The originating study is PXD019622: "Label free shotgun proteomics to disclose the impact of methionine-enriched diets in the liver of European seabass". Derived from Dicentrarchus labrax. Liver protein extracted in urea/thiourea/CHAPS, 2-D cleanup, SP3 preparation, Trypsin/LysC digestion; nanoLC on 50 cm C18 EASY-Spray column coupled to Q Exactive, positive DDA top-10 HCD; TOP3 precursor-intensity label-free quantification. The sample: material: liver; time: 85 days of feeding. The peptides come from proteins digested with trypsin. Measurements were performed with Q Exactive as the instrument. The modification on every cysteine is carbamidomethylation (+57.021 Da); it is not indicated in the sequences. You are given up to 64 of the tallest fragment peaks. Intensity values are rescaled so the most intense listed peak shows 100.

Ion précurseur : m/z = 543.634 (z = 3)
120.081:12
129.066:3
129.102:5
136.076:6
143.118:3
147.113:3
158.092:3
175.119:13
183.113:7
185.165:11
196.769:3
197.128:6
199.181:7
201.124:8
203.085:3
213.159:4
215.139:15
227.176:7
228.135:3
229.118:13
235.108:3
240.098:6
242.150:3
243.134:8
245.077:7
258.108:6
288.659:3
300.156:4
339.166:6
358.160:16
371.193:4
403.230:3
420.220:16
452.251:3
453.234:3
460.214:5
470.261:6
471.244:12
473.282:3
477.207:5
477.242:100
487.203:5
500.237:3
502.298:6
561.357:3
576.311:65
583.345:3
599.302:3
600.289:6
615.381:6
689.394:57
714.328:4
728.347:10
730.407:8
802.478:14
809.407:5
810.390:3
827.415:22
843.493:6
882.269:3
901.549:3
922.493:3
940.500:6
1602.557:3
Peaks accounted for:
y1	175.119
y4	420.220
y5	477.242
y6	576.311
y6++	288.659
y7	689.394
y8	802.478
y9	901.549
b2	229.118
b3	358.160
b4	471.244
b5	600.289
b6	728.347
b7	827.415
b8	940.500
y1-NH3	158.092
y5-NH3	460.214
b4-H2O	453.234
b7-H2O	809.407
b7-NH3	810.390
b8-H2O	922.493
a2	201.124
internal VI-CO	185.165
internal IL-CO	199.181
internal VI	213.159
internal IL	227.176
internal QV	228.135
internal EQ-H2O	240.098
internal DE	245.077
internal EQ	258.108
internal IEQ	371.193
internal IEQV	470.261
internal DEIE	487.203
internal EIEQ	500.237
Peptide: LDEIEQVILVGGSTR
Match confidence: 0.99
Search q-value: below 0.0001
Protein match: Hypoxia up-regulated protein 1 (hyou1, A0A8C4DSY5)
Organism: Dicentrarchus labrax
Observed mass: 1627.880 Da
Likely interfering peptide: EIIDLVLDR [z=2] - b2 243.134, y3 403.230, y4 502.298, y5 615.381, y6 730.407, y7 843.493